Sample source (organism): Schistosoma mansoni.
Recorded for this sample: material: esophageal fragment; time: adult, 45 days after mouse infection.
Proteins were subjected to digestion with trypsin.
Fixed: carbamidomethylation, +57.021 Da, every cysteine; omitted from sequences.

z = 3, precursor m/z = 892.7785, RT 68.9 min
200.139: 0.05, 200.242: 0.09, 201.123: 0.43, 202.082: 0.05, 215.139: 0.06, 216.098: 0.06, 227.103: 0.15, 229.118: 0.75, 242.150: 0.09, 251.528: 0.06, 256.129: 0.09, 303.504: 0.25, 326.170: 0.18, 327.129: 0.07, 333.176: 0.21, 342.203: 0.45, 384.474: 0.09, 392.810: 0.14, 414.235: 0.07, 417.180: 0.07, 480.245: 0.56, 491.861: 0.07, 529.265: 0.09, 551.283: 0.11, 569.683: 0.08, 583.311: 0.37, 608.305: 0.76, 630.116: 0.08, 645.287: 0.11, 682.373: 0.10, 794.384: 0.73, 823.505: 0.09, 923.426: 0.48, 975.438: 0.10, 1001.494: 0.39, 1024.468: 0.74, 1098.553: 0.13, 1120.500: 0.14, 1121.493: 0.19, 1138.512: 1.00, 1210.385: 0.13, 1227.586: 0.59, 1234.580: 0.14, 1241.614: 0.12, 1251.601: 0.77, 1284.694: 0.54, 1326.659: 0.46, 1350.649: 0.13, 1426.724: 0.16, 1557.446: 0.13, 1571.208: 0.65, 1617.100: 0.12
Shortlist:
1) VELMDGVKEPEVVINTEWGAFGEK - very high
Mods: none; Calculated mass: 2675.3153 Da; Matched intensity: 71%; Bonds covered: 16 of 23; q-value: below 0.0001; Organism: Schistosoma mansoni; Neutral mass: 2675.314 Da; Order not fixed by the main ion series: V1-E2, M4-G6, V7-E9, G22-K24
Interpreted peaks:
201.12,a2
216.10,int NT
227.10,int EP
229.12,b2
326.17,int PEV
333.18,y3
342.20,b3
414.24,int GVKE
417.18,int TEW
480.25,y4
551.28,y5
608.31,y6
645.29,b6
794.38,y7
923.43,y8
1001.49,b9
1024.47,y9
1098.55,b10
1120.50,y10-H2O
1121.49,y10-NH3
1138.51,y10
1227.59,b11
1234.58,y11-NH3
1251.60,y11
1326.66,b12